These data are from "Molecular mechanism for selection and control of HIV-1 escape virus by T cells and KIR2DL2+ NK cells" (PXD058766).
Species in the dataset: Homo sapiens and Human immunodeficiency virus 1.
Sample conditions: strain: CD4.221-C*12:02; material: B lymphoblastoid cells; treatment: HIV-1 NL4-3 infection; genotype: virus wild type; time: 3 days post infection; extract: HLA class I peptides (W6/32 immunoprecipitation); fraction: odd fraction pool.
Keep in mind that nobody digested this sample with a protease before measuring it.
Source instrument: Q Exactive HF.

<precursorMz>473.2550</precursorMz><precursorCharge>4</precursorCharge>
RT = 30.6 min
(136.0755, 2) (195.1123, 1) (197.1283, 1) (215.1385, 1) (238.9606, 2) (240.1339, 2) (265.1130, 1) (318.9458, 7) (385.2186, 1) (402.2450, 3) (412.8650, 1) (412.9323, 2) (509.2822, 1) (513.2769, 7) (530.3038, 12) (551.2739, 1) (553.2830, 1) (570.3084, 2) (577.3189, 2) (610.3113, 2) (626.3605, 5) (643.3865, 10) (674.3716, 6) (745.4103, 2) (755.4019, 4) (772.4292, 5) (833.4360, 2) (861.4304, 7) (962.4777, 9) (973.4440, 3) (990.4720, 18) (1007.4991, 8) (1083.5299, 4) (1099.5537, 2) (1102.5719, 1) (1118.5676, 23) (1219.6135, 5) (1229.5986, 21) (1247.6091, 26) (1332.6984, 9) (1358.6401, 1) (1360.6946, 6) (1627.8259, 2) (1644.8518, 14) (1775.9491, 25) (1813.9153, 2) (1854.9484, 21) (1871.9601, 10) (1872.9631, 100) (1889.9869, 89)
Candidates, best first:
- RQREYQEKEIQRLN: firm, 99%
Calculated mass: 1888.9868 Da | Error: +2.2 ppm | Bonds covered: 8 of 13 | Protein match: TNFAIP3-interacting protein 1 (TNIP1, Q15025) | Organism: Homo sapiens | Precursor neutral mass: 1888.991 Da
Ions assigned: Y immonium at 136.0755, y3-NH3 at 385.2186, y3 at 402.2450, y4-NH3 at 513.2769, y4 at 530.3038, b8-NH3 2+ at 551.2739, b4-NH3 at 553.2830, b4 at 570.3084, y5-NH3 at 626.3605, y5 at 643.3865, y6-NH3 at 755.4019, y6 at 772.4292, a6 at 833.4360, b6 at 861.4304, a7 at 962.4777, b7-NH3 at 973.4440, b7 at 990.4720, b8 at 1118.5676, a9 at 1219.6135, b9-H2O at 1229.5986, b9 at 1247.6091, a10 at 1332.6984, b10 at 1360.6946, b12-NH3 at 1627.8259, b12 at 1644.8518, parent at 1889.9869